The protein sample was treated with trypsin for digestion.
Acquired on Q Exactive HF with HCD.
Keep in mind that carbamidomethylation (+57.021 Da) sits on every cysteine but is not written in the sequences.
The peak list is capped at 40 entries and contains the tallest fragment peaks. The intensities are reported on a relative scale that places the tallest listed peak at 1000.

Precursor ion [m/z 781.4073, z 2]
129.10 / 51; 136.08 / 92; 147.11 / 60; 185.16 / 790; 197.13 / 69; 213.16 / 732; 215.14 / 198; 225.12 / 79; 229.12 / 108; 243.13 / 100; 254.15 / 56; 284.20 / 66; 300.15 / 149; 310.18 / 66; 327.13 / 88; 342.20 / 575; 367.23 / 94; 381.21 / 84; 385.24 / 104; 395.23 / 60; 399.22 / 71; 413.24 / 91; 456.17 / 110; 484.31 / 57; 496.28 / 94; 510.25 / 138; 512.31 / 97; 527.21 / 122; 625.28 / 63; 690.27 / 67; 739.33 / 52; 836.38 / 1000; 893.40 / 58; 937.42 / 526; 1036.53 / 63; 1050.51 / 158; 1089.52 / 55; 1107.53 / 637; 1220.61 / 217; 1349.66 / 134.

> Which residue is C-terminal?
Lysine (K).

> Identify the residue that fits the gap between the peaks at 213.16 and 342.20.
Spacing 129.04 -> glutamate (E), residue mass 129.04.

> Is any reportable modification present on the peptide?
No, there is none to report.

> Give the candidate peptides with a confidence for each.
{"LVELGLTPNDEAYK": 0.99}

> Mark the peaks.
147.11: y1, 310.18: y2, 381.21: y3, 510.25: y4, 625.28: y5, 739.33: y6, 836.38: y7, 937.42: y8, 1050.51: y9, 1107.53: y10, 1220.61: y11, 1349.66: y12, 213.16: b2, 342.20: b3, 512.31: b5, 129.10: y1-H2O, 1089.52: y10-H2O, 185.16: a2, 484.31: a5, 197.13: internal-LT-H2O, 215.14: internal-LT, 225.12: internal-EL-H2O, 229.12: internal-VE, 243.13: internal-EL, 284.20: internal-LGL, 300.15: internal-ELG, 327.13: internal-PND, 385.24: internal-LGLT, 399.22: internal-VELG, 413.24: internal-ELGL, 456.17: internal-PNDE, 527.21: internal-PNDEA, 690.27: internal-PNDEAY, 136.08: Imm-Y